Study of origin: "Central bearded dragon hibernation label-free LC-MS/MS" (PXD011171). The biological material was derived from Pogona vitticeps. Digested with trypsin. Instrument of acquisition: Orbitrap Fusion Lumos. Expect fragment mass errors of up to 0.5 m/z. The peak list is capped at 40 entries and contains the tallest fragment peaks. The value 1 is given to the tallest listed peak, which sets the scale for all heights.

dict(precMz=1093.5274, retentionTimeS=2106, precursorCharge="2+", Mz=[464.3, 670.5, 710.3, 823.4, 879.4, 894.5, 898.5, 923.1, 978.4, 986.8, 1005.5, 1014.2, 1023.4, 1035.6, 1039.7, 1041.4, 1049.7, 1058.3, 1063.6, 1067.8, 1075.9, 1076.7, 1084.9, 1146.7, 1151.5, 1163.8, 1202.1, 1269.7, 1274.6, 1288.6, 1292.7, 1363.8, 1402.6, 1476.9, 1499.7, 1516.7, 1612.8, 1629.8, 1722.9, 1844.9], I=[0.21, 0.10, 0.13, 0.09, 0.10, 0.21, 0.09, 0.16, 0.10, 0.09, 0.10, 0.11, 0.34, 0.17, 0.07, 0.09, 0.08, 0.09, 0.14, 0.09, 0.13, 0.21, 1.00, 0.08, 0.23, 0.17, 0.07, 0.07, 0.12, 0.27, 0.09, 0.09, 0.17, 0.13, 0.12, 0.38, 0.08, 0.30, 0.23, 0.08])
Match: AAAQSKLNNHKEAIMDC[+57.0215]ER, 99%
PTMs: carbamidomethylation on C17
Elemental formula: C88H148N30O31S2
Calculated mass: 2185.0368 Da
Mass error: +1.6 ppm
Share of listed intensity explained: 81%
Bonds covered: 13 of 18
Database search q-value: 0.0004
Protein match: Small glutamine-rich tetratricopeptide repeat-containing protein beta isoform X1 (SGTB, A0A6J0SSJ4)
Position in protein: 274-292
Organism: Pogona vitticeps
Precursor neutral mass: 2185.040 Da
Residues the ladder does not order: A2-Q4, M15-D16, C17-R19
Annotated peaks: 464.3 (y3), 710.3 (y5), 823.4 (y6), 894.5 (y7), 1023.4 (y8), 1151.5 (y9), 1288.6 (y10), 1402.6 (y11), 1516.7 (y12), 1629.8 (y13), 879.4 (y14++), 1844.9 (y15), 923.1 (y15++), 1058.3 (y18++), 670.5 (b7), 898.5 (b9), 1035.6 (b10), 1163.8 (b11), 1292.7 (b12), 1363.8 (b13), 1476.9 (b14), 1722.9 (b16), 1005.5 (y8-H2O), 1499.7 (y12-NH3), 1612.8 (y13-NH3), 1146.7 (b11-NH3), 1274.6 (b12-H2O), 1084.9 (precursor-H2O++)